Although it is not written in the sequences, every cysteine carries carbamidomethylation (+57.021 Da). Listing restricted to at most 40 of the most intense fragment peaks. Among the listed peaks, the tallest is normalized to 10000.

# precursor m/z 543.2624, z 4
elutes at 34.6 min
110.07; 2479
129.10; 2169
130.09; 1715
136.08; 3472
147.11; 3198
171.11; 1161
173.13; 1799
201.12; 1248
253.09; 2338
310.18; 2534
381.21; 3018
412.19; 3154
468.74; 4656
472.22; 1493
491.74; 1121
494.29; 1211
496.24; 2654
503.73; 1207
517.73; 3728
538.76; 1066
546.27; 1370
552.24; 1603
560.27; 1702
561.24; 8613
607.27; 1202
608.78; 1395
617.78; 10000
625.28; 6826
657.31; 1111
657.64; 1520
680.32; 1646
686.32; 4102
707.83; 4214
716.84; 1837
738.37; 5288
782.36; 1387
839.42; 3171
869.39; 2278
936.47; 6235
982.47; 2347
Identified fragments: 147.11 -> y1+, 310.18 -> y2+, 381.21 -> y3+, 496.24 -> y4+, 625.28 -> y5+, 738.37 -> y6+, 839.42 -> y7+, 936.47 -> y8+, 468.74 -> y8++, 657.31 -> y16+++, 686.32 -> y17+++, 201.12 -> b2+, 494.29 -> b4+, 982.47 -> b8+, 491.74 -> b8++, 560.27 -> b9++, 617.78 -> b10++, 412.19 -> b10+++, 716.84 -> b12++, 129.10 -> y1-H2O+, 130.09 -> y1-NH3+, 607.27 -> y5-H2O+, 608.78 -> b10-H2O++, 707.83 -> b12-H2O++, 173.13 -> a2+, 538.76 -> parent-H2O++++, 253.09 -> internal DH, 110.07 -> imm(H), 136.08 -> imm(Y), 657.64 -> y16+++ M+1
Candidates:
  ISHRFPEDHDPTIEDAYK	99%
Elemental formula: C96H140N26O32 | Precursor error: +3.6 ppm | From protein: GTP-binding protein Rit1 (RIT1, Q92963) | Position in protein: 42-59 | Species: Homo sapiens | Neutral mass: 2169.020 Da | Residues whose order the peaks leave open: H3-R4, F5-D8

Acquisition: Species: Homo sapiens. Ions fragmented via HCD.